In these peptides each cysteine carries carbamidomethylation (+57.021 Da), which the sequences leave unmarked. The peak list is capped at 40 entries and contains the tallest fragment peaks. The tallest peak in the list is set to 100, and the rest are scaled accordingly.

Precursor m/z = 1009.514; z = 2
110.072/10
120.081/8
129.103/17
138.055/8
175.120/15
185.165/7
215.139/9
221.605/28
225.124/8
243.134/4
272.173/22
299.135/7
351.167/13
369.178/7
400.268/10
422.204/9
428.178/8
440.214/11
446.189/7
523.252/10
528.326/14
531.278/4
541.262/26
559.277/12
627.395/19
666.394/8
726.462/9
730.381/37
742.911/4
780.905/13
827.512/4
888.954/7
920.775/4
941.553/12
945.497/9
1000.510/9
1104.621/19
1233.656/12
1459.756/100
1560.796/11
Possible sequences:
1. ELGSATPEEYNTVVQKPR | 99%
Modified residues: none | Share of listed intensity explained: 70% | Bond coverage: 13 of 17
Peaks accounted for:
110.072/10 "n/a"
120.081/8 "n/a"
129.103/17 "n/a"
138.055/8 "n/a"
175.120/15 "y1"
185.165/7 "n/a"
215.139/9 "a2"
221.605/28 "n/a"
225.124/8 "b2-H2O"
243.134/4 "b2"
272.173/22 "y2"
299.135/7 "n/a"
351.167/13 "n/a"
369.178/7 "b4-H2O"
400.268/10 "y3"
422.204/9 "n/a"
428.178/8 "n/a"
440.214/11 "b5-H2O"
446.189/7 "n/a"
523.252/10 "n/a"
528.326/14 "y4"
531.278/4 "a6"
541.262/26 "b6-H2O"
559.277/12 "b6"
627.395/19 "y5"
666.394/8 "n/a"
726.462/9 "y6"
730.381/37 "y12++"
742.911/4 "n/a"
780.905/13 "y13++"
827.512/4 "y7"
888.954/7 "n/a"
920.775/4 "n/a"
941.553/12 "y8"
945.497/9 "n/a"
1000.510/9 "precursor-H2O++"
1104.621/19 "y9"
1233.656/12 "y10"
1459.756/100 "y12"
1560.796/11 "y13"

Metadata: Sample organism: Homo sapiens. Experimental condition: material: kidney tissue; method: LC-MS/MS, Q Exactive HF. Proteolytic enzyme: trypsin. Fragmentation technique: HCD.